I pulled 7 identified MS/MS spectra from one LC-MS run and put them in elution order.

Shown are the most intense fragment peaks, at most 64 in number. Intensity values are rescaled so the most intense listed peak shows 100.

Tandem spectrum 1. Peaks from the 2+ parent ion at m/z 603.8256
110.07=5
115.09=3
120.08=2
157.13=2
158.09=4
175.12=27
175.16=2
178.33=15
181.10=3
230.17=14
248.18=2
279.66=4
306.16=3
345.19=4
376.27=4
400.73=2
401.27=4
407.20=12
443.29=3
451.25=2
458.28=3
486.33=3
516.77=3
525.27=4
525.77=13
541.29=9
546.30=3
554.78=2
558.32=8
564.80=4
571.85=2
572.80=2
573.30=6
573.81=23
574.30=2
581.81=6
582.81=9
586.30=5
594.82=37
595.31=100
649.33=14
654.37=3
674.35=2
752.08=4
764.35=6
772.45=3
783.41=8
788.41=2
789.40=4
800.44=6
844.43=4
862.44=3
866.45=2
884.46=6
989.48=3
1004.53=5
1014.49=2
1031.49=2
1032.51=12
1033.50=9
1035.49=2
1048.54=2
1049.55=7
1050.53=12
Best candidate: (tmt)-GRDLETMR (fairly high, 95%)
Matched intensity: 55%
Protein match: Importin subunit alpha-3 (KPNA4, O00629)
Order not shown by the fragments: G1-R2, L4-E5
What each peak is:
110.07=5 n/a
115.09=3 n/a
120.08=2 n/a
157.13=2 n/a
158.09=4 y1-NH3
175.12=27 y1
175.16=2 n/a
178.33=15 n/a
181.10=3 n/a
230.17=14 intact tag
248.18=2 n/a
279.66=4 n/a
306.16=3 y2
345.19=4 n/a
376.27=4 n/a
400.73=2 b5++
401.27=4 n/a
407.20=12 y3
443.29=3 b2
451.25=2 b6++
458.28=3 n/a
486.33=3 n/a
516.77=3 b7++
525.27=4 n/a
525.77=13 n/a
541.29=9 b3-NH3
546.30=3 n/a
554.78=2 n/a
558.32=8 b3
564.80=4 n/a
571.85=2 n/a
572.80=2 n/a
573.30=6 n/a
573.81=23 n/a
574.30=2 n/a
581.81=6 n/a
582.81=9 n/a
586.30=5 n/a
594.82=37 p-H2O++
595.31=100 p-NH3++
649.33=14 y5
654.37=3 b4-NH3
674.35=2 n/a
752.08=4 n/a
764.35=6 y6
772.45=3 a5
783.41=8 b5-NH3
788.41=2 n/a
789.40=4 n/a
800.44=6 b5
844.43=4 n/a
862.44=3 n/a
866.45=2 n/a
884.46=6 b6-NH3
989.48=3 n/a
1004.53=5 n/a
1014.49=2 n/a
1031.49=2 n/a
1032.51=12 n/a
1033.50=9 n/a
1035.49=2 n/a
1048.54=2 n/a
1049.55=7 n/a
1050.53=12 n/a

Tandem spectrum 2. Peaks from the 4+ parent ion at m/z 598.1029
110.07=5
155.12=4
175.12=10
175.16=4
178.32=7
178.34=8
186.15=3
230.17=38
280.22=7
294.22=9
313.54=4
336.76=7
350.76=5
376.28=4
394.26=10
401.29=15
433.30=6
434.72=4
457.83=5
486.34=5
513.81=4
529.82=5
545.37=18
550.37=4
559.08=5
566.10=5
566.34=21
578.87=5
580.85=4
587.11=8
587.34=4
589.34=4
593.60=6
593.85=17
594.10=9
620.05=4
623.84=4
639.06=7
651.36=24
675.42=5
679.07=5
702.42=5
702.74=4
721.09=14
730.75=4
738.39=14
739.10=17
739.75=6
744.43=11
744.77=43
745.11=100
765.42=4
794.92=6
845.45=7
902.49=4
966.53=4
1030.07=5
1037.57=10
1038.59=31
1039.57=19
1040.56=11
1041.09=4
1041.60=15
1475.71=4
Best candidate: (tmt)-K(tmt)ITIGQGNTEK(tmt)GHYR (high, 99%)
Matched intensity: 24%
Protein match: Monofunctional C1-tetrahydrofolate synthase, mitochondrial (MTHFD1L, Q6UB35)
Order not shown by the fragments: N8-K11, H13-Y14
What each peak is:
110.07=5 imm. H
155.12=4 n/a
175.12=10 y1
175.16=4 n/a
178.32=7 n/a
178.34=8 n/a
186.15=3 n/a
230.17=38 intact tag
280.22=7 n/a
294.22=9 b1++
313.54=4 n/a
336.76=7 n/a
350.76=5 b2++
376.28=4 n/a
394.26=10 n/a
401.29=15 b3++
433.30=6 n/a
434.72=4 n/a
457.83=5 b4++
486.34=5 b5++
513.81=4 n/a
529.82=5 n/a
545.37=18 n/a
550.37=4 b6++
559.08=5 n/a
566.10=5 n/a
566.34=21 n/a
578.87=5 b7++
580.85=4 n/a
587.11=8 n/a
587.34=4 n/a
589.34=4 n/a
593.60=6 p-H2O++++
593.85=17 n/a
594.10=9 n/a
620.05=4 b11+++
623.84=4 n/a
639.06=7 b12+++
651.36=24 n/a
675.42=5 n/a
679.07=5 n/a
702.42=5 n/a
702.74=4 n/a
721.09=14 n/a
730.75=4 n/a
738.39=14 y11++
739.10=17 b14+++
739.75=6 n/a
744.43=11 n/a
744.77=43 n/a
745.11=100 n/a
765.42=4 n/a
794.92=6 y12++
845.45=7 y13++
902.49=4 n/a
966.53=4 n/a
1030.07=5 n/a
1037.57=10 n/a
1038.59=31 n/a
1039.57=19 n/a
1040.56=11 n/a
1041.09=4 n/a
1041.60=15 n/a
1475.71=4 n/a

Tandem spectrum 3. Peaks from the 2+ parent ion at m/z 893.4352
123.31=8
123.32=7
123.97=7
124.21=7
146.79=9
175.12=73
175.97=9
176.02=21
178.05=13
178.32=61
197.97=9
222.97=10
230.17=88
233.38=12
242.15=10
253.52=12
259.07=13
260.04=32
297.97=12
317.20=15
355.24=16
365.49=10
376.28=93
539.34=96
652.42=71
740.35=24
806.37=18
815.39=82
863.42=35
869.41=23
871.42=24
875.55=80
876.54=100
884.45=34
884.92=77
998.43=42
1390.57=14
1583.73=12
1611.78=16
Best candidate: (tmt)-SMYEEEINETRR (fairly high, 90%)
Matched intensity: 26%
Protein match: Lamin-B1 (LMNB1, P20700)
Order not shown by the fragments: M2-E4, I7-R11
What each peak is:
123.31=8 n/a
123.32=7 n/a
123.97=7 n/a
124.21=7 n/a
146.79=9 n/a
175.12=73 y1
175.97=9 n/a
176.02=21 n/a
178.05=13 n/a
178.32=61 n/a
197.97=9 n/a
222.97=10 n/a
230.17=88 intact tag
233.38=12 n/a
242.15=10 n/a
253.52=12 n/a
259.07=13 n/a
260.04=32 n/a
297.97=12 n/a
317.20=15 b1
355.24=16 n/a
365.49=10 n/a
376.28=93 n/a
539.34=96 n/a
652.42=71 n/a
740.35=24 b4
806.37=18 b11++
815.39=82 n/a
863.42=35 n/a
869.41=23 n/a
871.42=24 n/a
875.55=80 n/a
876.54=100 n/a
884.45=34 n/a
884.92=77 p-NH3++
998.43=42 b6
1390.57=14 n/a
1583.73=12 n/a
1611.78=16 n/a

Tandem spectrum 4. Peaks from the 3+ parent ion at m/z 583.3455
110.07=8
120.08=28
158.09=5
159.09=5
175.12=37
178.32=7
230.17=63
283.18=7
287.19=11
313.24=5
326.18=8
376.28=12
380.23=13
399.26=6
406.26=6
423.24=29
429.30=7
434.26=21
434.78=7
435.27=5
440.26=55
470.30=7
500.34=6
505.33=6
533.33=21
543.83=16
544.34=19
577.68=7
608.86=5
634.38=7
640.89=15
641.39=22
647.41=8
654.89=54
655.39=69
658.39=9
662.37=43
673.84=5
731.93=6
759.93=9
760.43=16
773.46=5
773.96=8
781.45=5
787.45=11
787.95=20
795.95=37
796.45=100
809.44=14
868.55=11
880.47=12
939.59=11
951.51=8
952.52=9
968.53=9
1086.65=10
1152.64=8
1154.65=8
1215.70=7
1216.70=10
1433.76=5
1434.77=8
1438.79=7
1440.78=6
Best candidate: (tmt)-GFVEFAAK(tmt)PPAR (high, 99%)
Matched intensity: 63%
Protein match: Paraspeckle component 1 (PSPC1, Q8WXF1)
Order not shown by the fragments: P9-A11
What each peak is:
110.07=8 n/a
120.08=28 imm. F
158.09=5 y1-NH3
159.09=5 n/a
175.12=37 y1
178.32=7 n/a
230.17=63 intact tag
283.18=7 n/a
287.19=11 b1
313.24=5 n/a
326.18=8 y3-NH3
376.28=12 n/a
380.23=13 n/a
399.26=6 y5++
406.26=6 a2
423.24=29 y4-NH3
429.30=7 internal AK(tmt)
434.26=21 b2
434.78=7 y6++
435.27=5 n/a
440.26=55 y4
470.30=7 y7++
500.34=6 internal AAK(tmt)
505.33=6 a3
533.33=21 b3
543.83=16 y8++
544.34=19 y8++ isotope
577.68=7 p-NH3+++
608.86=5 n/a
634.38=7 a4
640.89=15 n/a
641.39=22 n/a
647.41=8 internal FAAK(tmt)
654.89=54 b8++
655.39=69 b8++ isotope
658.39=9 n/a
662.37=43 b4
673.84=5 n/a
731.93=6 n/a
759.93=9 n/a
760.43=16 n/a
773.46=5 n/a
773.96=8 n/a
781.45=5 n/a
787.45=11 b11++
787.95=20 n/a
795.95=37 n/a
796.45=100 n/a
809.44=14 b5
868.55=11 y6
880.47=12 b6
939.59=11 y7
951.51=8 b7
952.52=9 b7 isotope
968.53=9 n/a
1086.65=10 y8
1152.64=8 n/a
1154.65=8 n/a
1215.70=7 y9
1216.70=10 y9 isotope
1433.76=5 n/a
1434.77=8 n/a
1438.79=7 n/a
1440.78=6 n/a

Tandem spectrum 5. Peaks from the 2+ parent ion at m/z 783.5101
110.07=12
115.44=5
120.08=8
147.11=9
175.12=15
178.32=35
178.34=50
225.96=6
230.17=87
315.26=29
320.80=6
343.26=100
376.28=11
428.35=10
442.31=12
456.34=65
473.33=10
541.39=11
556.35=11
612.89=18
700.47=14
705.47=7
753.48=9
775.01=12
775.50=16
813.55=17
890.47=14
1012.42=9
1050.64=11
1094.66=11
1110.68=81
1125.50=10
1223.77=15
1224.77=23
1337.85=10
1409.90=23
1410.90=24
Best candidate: (tmt)-LLPAELPAK(tmt)R (high, 99%)
Matched intensity: 54%
Protein match: DNA-dependent protein kinase catalytic subunit (PRKDC, P78527)
Order not shown by the fragments: P3-E5, P7-K9
What each peak is:
110.07=12 n/a
115.44=5 n/a
120.08=8 n/a
147.11=9 n/a
175.12=15 y1
178.32=35 n/a
178.34=50 n/a
225.96=6 n/a
230.17=87 intact tag
315.26=29 a1
320.80=6 n/a
343.26=100 b1
376.28=11 n/a
428.35=10 a2
442.31=12 n/a
456.34=65 b2
473.33=10 n/a
541.39=11 n/a
556.35=11 n/a
612.89=18 n/a
700.47=14 y4
705.47=7 n/a
753.48=9 b5
775.01=12 n/a
775.50=16 n/a
813.55=17 y5
890.47=14 n/a
1012.42=9 n/a
1050.64=11 n/a
1094.66=11 n/a
1110.68=81 y8
1125.50=10 n/a
1223.77=15 y9
1224.77=23 n/a
1337.85=10 n/a
1409.90=23 n/a
1410.90=24 n/a

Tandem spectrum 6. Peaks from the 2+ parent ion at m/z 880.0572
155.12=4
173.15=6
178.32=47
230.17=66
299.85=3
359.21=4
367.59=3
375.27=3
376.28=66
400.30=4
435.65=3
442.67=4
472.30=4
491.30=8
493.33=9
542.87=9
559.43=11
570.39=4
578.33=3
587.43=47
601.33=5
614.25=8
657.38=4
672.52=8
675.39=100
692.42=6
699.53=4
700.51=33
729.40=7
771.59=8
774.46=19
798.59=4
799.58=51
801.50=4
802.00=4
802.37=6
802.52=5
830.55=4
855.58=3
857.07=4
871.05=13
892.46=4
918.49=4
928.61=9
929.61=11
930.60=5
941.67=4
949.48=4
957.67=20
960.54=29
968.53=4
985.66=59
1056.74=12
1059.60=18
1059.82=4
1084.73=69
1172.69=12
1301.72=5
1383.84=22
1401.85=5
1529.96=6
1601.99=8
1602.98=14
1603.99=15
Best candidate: (tmt)-K(tmt)LVWVPSDK(tmt) (high, 99%)
Matched intensity: 74%
Protein match: Myosin-9 (MYH9, P35579)
Order not shown by the fragments: none
What each peak is:
155.12=4 n/a
173.15=6 n/a
178.32=47 n/a
230.17=66 intact tag
299.85=3 n/a
359.21=4 n/a
367.59=3 n/a
375.27=3 n/a
376.28=66 y1
400.30=4 n/a
435.65=3 n/a
442.67=4 n/a
472.30=4 n/a
491.30=8 y2
493.33=9 b4++
542.87=9 b5++
559.43=11 a1
570.39=4 n/a
578.33=3 y3
587.43=47 b1
601.33=5 n/a
614.25=8 n/a
657.38=4 y4-H2O
672.52=8 a2
675.39=100 y4
692.42=6 b8++
699.53=4 n/a
700.51=33 b2
729.40=7 n/a
771.59=8 a3
774.46=19 y5
798.59=4 n/a
799.58=51 b3
801.50=4 n/a
802.00=4 n/a
802.37=6 n/a
802.52=5 n/a
830.55=4 n/a
855.58=3 n/a
857.07=4 n/a
871.05=13 p-H2O++
892.46=4 n/a
918.49=4 n/a
928.61=9 n/a
929.61=11 n/a
930.60=5 n/a
941.67=4 n/a
949.48=4 n/a
957.67=20 a4
960.54=29 y6
968.53=4 n/a
985.66=59 b4
1056.74=12 a5
1059.60=18 y7
1059.82=4 n/a
1084.73=69 b5
1172.69=12 y8
1301.72=5 n/a
1383.84=22 b8
1401.85=5 n/a
1529.96=6 n/a
1601.99=8 n/a
1602.98=14 n/a
1603.99=15 n/a

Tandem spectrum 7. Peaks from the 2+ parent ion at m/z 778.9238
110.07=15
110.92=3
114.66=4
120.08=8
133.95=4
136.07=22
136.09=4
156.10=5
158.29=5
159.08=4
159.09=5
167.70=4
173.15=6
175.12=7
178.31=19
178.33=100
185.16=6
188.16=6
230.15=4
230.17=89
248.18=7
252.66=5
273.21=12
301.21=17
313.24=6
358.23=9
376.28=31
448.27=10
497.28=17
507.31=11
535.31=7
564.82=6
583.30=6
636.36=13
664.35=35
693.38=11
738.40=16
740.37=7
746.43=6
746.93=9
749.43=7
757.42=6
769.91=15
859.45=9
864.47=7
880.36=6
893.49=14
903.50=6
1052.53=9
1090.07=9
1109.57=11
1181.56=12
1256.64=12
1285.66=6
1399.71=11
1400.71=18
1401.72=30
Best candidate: (tmt)-AFSEISGMEK(tmt) (high, 99%)
Matched intensity: 39%
Protein match: Kinesin-like protein KIF15 (KIF15, Q9NS87)
Order not shown by the fragments: I5-S6
What each peak is:
110.07=15 n/a
110.92=3 n/a
114.66=4 n/a
120.08=8 imm. F
133.95=4 n/a
136.07=22 n/a
136.09=4 n/a
156.10=5 n/a
158.29=5 n/a
159.08=4 n/a
159.09=5 n/a
167.70=4 n/a
173.15=6 n/a
175.12=7 n/a
178.31=19 n/a
178.33=100 n/a
185.16=6 n/a
188.16=6 n/a
230.15=4 n/a
230.17=89 intact tag
248.18=7 n/a
252.66=5 n/a
273.21=12 a1
301.21=17 b1
313.24=6 n/a
358.23=9 n/a
376.28=31 y1
448.27=10 b2
497.28=17 n/a
507.31=11 a3
535.31=7 b3
564.82=6 n/a
583.30=6 n/a
636.36=13 y3
664.35=35 b4
693.38=11 y4
738.40=16 n/a
740.37=7 n/a
746.43=6 n/a
746.93=9 n/a
749.43=7 n/a
757.42=6 n/a
769.91=15 n/a
859.45=9 n/a
864.47=7 b6
880.36=6 n/a
893.49=14 y6
903.50=6 n/a
1052.53=9 b8
1090.07=9 n/a
1109.57=11 y8
1181.56=12 n/a
1256.64=12 y9
1285.66=6 n/a
1399.71=11 n/a
1400.71=18 n/a
1401.72=30 n/a

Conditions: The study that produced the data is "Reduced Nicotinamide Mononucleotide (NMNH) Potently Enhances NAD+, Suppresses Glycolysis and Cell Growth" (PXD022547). Biological source: Homo sapiens. The sample: material: cultured cells. Protein digestion was performed with trypsin. Fragment spectra were generated by HCD and measured on Orbitrap Fusion Lumos.